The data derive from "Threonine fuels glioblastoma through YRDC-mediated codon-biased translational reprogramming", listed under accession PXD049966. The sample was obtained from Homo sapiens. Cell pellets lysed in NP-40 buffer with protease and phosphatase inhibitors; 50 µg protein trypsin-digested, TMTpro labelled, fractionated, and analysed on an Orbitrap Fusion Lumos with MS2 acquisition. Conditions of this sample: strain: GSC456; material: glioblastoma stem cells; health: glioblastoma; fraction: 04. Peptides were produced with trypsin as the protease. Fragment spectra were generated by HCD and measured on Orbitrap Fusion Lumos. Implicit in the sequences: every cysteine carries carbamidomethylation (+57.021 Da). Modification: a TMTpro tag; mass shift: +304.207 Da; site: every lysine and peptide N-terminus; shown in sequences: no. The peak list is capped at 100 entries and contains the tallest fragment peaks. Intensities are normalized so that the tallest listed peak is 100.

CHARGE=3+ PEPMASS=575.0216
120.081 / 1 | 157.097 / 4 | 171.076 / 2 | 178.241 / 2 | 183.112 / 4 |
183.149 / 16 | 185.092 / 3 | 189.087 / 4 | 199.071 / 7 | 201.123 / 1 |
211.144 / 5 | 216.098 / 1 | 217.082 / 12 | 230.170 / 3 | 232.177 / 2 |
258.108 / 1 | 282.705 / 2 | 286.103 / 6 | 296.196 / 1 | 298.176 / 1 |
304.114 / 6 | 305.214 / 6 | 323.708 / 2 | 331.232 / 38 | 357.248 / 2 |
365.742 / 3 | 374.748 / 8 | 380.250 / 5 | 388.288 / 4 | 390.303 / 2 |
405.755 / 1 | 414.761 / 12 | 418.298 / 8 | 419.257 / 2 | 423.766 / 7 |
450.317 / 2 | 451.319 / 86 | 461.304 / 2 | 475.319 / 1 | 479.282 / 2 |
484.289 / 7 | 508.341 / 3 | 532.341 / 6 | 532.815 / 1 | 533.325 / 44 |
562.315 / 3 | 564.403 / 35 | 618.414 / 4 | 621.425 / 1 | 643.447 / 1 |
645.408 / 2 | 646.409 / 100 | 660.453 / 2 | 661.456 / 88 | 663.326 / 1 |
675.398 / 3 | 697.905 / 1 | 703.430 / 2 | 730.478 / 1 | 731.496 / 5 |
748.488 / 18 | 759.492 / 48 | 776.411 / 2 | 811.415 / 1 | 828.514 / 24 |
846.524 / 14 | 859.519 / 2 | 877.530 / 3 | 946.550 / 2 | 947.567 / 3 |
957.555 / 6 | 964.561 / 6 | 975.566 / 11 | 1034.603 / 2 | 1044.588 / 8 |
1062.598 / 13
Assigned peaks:
- 157.097: internal-SP-CO
- 183.112: internal-IS-H2O
- 183.149: internal-PI-CO
- 185.092: internal-SP
- 189.087: internal-SE-CO
- 199.071: internal-SE-H2O
- 201.123: internal-IS
- 211.144: internal-PI
- 217.082: internal-SE
- 282.705: y2^2
- 286.103: internal-SES-H2O
- 298.176: internal-SPI
- 304.114: internal-SES
- 305.214: intact tag
- 331.232: y3^2
- 365.742: y4-H2O^2
- 374.748: y4^2
- 390.303: a1
- 418.298: b1
- 451.319: y1
- 533.325: b2
- 564.403: y2
- 618.414: a3
- 643.447: y3-H2O
- 646.409: b3
- 661.456: y3
- 730.478: y4-H2O
- 731.496: a4
- 748.488: y4
- 759.492: b4
- 828.514: b5-H2O
- 846.524: b5
- 859.519: y5-H2O
- 877.530: y5
- 946.550: y6-H2O
- 947.567: a6
- 957.555: b6-H2O
- 964.561: y6
- 975.566: b6
- 1034.603: a7
- 1044.588: b7-H2O
- 1062.598: b7
Best hit: LDLISESPIK (confidence 99%)
Modified residues: only the fixed ones; Formula: C66[13C]14H137N13[15N]4O23; Cleavages seen: 9 of 9; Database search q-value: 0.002; Source protein: Heterogeneous nuclear ribonucleoprotein K (HNRNPK, P61978); Protein positions: 210-219; Order taken from the database: none